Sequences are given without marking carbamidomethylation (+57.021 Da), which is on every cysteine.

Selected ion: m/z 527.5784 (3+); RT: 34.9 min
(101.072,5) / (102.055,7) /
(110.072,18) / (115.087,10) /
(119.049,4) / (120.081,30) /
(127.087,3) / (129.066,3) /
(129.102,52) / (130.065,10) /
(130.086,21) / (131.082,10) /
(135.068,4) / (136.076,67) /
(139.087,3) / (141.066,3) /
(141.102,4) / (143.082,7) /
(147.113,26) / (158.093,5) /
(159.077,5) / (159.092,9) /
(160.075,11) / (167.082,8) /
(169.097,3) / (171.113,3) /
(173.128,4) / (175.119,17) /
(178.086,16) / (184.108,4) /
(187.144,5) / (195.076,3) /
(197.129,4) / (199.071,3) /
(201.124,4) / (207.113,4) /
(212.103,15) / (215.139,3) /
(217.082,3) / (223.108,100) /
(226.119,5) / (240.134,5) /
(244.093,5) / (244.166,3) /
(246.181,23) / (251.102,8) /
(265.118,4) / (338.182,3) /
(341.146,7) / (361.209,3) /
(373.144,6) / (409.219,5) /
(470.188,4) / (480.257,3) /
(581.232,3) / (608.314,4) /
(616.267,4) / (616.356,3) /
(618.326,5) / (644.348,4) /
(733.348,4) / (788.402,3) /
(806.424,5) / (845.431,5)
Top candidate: SYPNEEKDAWDVK
Confidence in the match: near certain
Mods: none
Error: -1.3 ppm
Backbone bonds with an ion: 6 of 12
Protein: Disintegrin and metalloproteinase domain-containing protein 17 (ADAM17, P78536)
Protein positions: 303-315
Measured neutral mass: 1579.713 Da
Order not shown by the fragments: S1-Y2, P3-K7, A9-W10
Peak assignments: immonium E = 102.06, y1-H2O = 129.10, y1-NH3 = 130.09, immonium Y = 136.08, y1 = 147.11, immonium W = 159.09, internal PN-CO = 184.11, internal PN = 212.10, a2 = 223.11, internal NE = 244.09, y2 = 246.18, b2 = 251.10, internal PNE = 341.15, y3 = 361.21, internal PNEE = 470.19, y5 = 618.33, y6 = 733.35

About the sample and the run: The specimen is from Homo sapiens. Proteolytic enzyme: trypsin. Ions fragmented via HCD.